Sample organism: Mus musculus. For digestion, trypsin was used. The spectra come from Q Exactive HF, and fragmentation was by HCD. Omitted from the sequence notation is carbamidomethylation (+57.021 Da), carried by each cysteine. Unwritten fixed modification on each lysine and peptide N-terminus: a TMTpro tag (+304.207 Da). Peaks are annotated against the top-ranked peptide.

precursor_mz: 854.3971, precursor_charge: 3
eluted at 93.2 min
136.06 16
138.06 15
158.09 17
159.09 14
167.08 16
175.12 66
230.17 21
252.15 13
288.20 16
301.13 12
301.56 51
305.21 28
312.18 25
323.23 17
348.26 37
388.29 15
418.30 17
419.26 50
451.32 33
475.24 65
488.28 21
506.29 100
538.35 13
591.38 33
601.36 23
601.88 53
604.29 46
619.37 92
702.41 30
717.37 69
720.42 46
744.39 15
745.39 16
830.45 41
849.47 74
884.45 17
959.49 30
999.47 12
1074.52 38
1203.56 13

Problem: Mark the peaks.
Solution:
- 158.09: y1-17
- 175.12: y1
- 301.13: int(YH)
- 305.21: intact tag
- 312.18: y2
- 419.26: b1
- 475.24: y3
- 488.28: b2-18
- 506.29: b2
- 591.38: a3
- 601.36: b3-18
- 604.29: y4
- 619.37: b3
- 702.41: b4-18
- 717.37: y5
- 720.42: b4
- 830.45: y6
- 849.47: b5
- 959.49: y7
- 1074.52: y8
- 1203.56: y9

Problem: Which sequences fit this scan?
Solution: NSITEIS(ph)DNEDELLEYHR, 0.99